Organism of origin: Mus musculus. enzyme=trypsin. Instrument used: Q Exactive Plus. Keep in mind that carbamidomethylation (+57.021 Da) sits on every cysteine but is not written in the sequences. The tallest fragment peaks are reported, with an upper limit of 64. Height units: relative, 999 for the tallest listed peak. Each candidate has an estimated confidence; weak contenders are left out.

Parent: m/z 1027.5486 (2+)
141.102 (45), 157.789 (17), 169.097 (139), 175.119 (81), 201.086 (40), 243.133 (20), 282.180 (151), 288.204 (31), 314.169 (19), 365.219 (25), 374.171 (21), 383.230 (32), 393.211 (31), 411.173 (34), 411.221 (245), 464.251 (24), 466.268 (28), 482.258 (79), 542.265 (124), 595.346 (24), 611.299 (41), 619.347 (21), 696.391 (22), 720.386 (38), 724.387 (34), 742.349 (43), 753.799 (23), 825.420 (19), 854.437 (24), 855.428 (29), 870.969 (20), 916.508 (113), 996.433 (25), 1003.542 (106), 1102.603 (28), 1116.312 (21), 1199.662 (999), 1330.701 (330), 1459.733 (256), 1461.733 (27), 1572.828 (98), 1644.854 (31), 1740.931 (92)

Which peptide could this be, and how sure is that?
EALPALEMPVSPVTTTEIR
Posterior probability: 0.99

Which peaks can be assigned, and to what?
y1+ +R = 175.12 | y2+ +I = 288.20 | y5+ +TTE = 619.35 | y6+ +T = 720.39 | y8+ +PV = 916.51 | y9+ +S = 1003.54 | y10+ +V = 1102.60 | y11+ +P = 1199.66 | y12+ +M = 1330.70 | y13+ +E = 1459.73 | y14+ +L = 1572.83 | y16+ +PA = 1740.93 | y16++ = 870.97 | b2+ +EA = 201.09 | b3+ +L = 314.17 | b4+ +P = 411.22 | b5+ +A = 482.26 | b6+ +L = 595.35 | b7+ +E = 724.39 | b8+ +M = 855.43 | b4-H2O+ = 393.21 | b5-H2O+ = 464.25 | a4+ = 383.23 | a7+ = 696.39 | int. PA-CO = 141.10 | int. PA = 169.10 | int. LE = 243.13 | int. ALP = 282.18 | int. LEM = 374.17 | int. PALEM = 542.27

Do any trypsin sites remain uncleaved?
The peptide contains none.

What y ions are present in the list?
y1, y2, y5, y6, y8, y9, y10, y11, y12, y13, y14 and y16.

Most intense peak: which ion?
It is y11+ at m/z 1199.662: the last 11 residues (PVSPVTTTEIR), charge 1+.